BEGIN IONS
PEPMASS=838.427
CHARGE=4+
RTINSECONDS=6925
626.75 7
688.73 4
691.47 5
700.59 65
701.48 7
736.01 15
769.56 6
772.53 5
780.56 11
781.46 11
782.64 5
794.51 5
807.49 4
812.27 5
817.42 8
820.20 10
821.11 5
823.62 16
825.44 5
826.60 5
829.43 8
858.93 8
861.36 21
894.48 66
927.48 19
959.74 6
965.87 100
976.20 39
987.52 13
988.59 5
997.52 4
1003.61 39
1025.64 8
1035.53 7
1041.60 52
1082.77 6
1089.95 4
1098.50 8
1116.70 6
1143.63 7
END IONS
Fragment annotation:
ion	m/z
y16++	894.48
y18++	1041.60
b17++	1003.61
y17++	976.20
b7-H2O+	781.46
y15++	858.93
y19++	1098.50
y14++	794.51
b7-H2O+ M+1	782.64
Candidate: KLNEINSDIQNMYAENQGLLETDKTIIDK
Probability correct: 45%
Other contenders: KINEINSDIQNMYAENQGLLETDKTIIDK, 45%
The sequence fits with Ile and with Leu.
Precursor neutral mass: 3349.679 Da

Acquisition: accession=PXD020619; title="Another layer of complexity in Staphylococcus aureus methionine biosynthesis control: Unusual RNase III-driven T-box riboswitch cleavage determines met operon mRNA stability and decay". organism=Staphylococcus aureus subsp. aureus str. Newman. Cleaved with trypsin. Spectra were acquired by CID fragmentation. The fragment scans are low resolution (about ±0.5 m/z).